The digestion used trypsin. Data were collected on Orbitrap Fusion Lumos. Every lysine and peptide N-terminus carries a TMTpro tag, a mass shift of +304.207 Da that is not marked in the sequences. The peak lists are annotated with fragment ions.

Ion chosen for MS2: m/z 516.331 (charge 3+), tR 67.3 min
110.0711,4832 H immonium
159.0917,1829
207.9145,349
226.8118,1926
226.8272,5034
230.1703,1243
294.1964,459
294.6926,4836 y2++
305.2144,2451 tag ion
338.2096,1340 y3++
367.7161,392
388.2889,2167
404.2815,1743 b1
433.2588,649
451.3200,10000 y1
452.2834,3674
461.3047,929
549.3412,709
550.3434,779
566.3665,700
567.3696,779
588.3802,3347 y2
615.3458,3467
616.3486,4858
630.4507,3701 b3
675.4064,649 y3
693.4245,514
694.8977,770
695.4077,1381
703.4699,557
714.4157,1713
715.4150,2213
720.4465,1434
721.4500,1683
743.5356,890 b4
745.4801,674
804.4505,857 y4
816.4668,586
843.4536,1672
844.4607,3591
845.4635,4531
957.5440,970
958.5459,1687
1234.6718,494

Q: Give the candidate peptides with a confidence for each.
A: VLLLESHK 0.99

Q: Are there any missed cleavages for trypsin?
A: There are none.

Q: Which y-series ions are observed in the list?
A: y1, y2, y3 and y4.

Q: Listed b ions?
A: b1, b3 and b4.

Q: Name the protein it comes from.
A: Zinc protease (Bd3869, Q6MGQ5), residues 13 to 20.